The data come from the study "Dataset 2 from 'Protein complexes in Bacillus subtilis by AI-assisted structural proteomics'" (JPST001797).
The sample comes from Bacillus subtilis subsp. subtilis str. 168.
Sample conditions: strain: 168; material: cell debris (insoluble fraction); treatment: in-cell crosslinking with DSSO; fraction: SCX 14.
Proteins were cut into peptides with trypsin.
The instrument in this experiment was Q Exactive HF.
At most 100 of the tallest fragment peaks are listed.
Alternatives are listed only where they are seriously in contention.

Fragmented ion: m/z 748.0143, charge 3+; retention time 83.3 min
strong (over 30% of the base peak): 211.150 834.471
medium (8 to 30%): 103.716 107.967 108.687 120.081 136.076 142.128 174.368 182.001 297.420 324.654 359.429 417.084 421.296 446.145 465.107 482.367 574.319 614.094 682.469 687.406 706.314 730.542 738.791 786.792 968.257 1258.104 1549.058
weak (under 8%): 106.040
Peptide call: YDGGHDFDLDSSVFLLDAAGK
Confidence: about even
Neutral mass: 2241.021 Da
Annotated peaks: y6+ at 574.319, y7+ at 687.406, y8+ at 834.471, F immonium at 120.081, Y immonium at 136.076